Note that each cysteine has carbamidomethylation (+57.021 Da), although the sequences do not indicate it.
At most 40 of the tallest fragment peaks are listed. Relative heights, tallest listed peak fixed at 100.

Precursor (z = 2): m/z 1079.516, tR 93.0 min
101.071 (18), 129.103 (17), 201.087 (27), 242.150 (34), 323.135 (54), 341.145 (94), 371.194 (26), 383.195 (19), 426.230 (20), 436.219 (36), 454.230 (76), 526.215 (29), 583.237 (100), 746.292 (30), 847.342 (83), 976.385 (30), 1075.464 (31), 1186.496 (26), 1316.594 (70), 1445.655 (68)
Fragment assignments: [(526.215, "y4"), (583.237, "y5 +G"), (746.292, "y6 +Y"), (847.342, "y7 +T"), (976.385, "y8 +E"), (1075.464, "y9 +V"), (1316.594, "y11 +LQ"), (1445.655, "y12 +E"), (201.087, "b2 +EA"), (129.103, "y1-H2O"), (1186.496, "y10-NH3"), (341.145, "b4-H2O"), (454.230, "b5-H2O"), (242.150, "int(LQ)"), (101.071, "imm. Q")]
Proposed sequence: EAASILQELQVETYGSM[Dioxidation]EK
Confidence in the match: 85%
PTMs: dioxidation on M17
Formula: C91H148N22O36S
Calculated monoisotopic mass: 2157.0147 Da
Bonds covered: 9 of 18
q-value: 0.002
Protein match: 26S proteasome non-ATPase regulatory subunit 12 (PSMD12, O00232)
Position in protein: 161-179
Precursor neutral mass: 2157.017 Da
Residues the ladder does not order: E1-A2, A3-Q7, L9-Q10, S16-K19

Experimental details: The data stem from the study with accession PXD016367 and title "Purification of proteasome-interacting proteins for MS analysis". The sample material stems from Homo sapiens. Formaldehyde cross-linking, lysis with bortezomib, anti-FLAG agarose pull-down, 3xFLAG peptide elution, decrosslinking in LDS buffer, short SDS-PAGE, in-gel trypsin digestion, LC-MS/MS on Q Exactive. Sample details: strain: HCT116; material: cells; genotype: PSMD6-EGFP-3xFLAG knock-in (homozygous); treatment: formaldehyde cross-linking 0.2%; extract: anti-FLAG pull-down, FLAG peptide elution. The proteins were cleaved with trypsin. Acquisition details: instrument Q Exactive, fragmentation HCD.